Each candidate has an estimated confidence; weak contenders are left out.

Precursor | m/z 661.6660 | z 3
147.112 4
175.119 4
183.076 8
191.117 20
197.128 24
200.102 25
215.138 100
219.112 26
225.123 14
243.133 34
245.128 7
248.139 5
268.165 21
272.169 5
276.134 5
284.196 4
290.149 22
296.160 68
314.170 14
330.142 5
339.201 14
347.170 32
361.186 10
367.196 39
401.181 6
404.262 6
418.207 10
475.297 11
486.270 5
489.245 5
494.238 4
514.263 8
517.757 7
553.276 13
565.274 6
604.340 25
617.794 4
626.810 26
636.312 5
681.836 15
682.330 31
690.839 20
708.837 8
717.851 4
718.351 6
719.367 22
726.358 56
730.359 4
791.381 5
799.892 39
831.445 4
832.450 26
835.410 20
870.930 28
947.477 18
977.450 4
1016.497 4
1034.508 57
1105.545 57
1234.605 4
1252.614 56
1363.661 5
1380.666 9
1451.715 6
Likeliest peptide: ELAAFAQFASDLDEATRK, probability 99%
Calculated monoisotopic mass: 1981.9745 Da | Mass error: +0.8 ppm | Intensity explained: 87% | Bond coverage: 15 of 17 | Source protein: ATP synthase subunit alpha (atpA, Q9HT18) | Location: 403-420 | Stretches of unproven order: E1-L2, T16-R17
Fragment annotation:
147.112 4 y1
175.119 4 unknown
183.076 8 unknown
191.117 20 AF-CO internal
197.128 24 unknown
200.102 25 AQ internal
215.138 100 a2
219.112 26 AF internal
225.123 14 b2-H2O
243.133 34 b2
245.128 7 unknown
248.139 5 QF-CO internal
268.165 21 unknown
272.169 5 unknown
276.134 5 QF internal
284.196 4 unknown
290.149 22 AAF internal
296.160 68 b3-H2O
314.170 14 b3
330.142 5 unknown
339.201 14 unknown
347.170 32 FAQ internal
361.186 10 AAFA internal
367.196 39 b4-H2O
401.181 6 unknown
404.262 6 y3
418.207 10 AFAQ internal
475.297 11 y4
486.270 5 unknown
489.245 5 unknown
494.238 4 FAQF internal
514.263 8 b5-H2O
517.757 7 y9++
553.276 13 y10++
565.274 6 unknown
604.340 25 y5
617.794 4 unknown
626.810 26 y11++
636.312 5 unknown
681.836 15 y12-H2O++
682.330 31 y12-NH3++
690.839 20 y12++
708.837 8 unknown
717.851 4 y13-NH3++
718.351 6 y13-NH3++ isotope
719.367 22 y6
726.358 56 y13++
730.359 4 unknown
791.381 5 y14-NH3++
799.892 39 y14++
831.445 4 unknown
832.450 26 y7
835.410 20 y15++
870.930 28 y16++
947.477 18 y8
977.450 4 unknown
1016.497 4 y9-H2O
1034.508 57 y9
1105.545 57 y10
1234.605 4 y11-H2O
1252.614 56 y11
1363.661 5 unknown
1380.666 9 y12
1451.715 6 y13

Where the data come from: Source organism: Pseudomonas aeruginosa PAO1. Cells lysed by sonication; protein precipitated with ammonium acetate in methanol, reduced, alkylated and digested with trypsin; nanoLC-MS/MS on an EASY-nLC 1000 with a Q Exactive Plus, label-free shotgun proteomics. Recorded for this sample: strain: PAO1; material: cell lysate; medium: iron-starvation medium. Proteins were proteolysed with trypsin.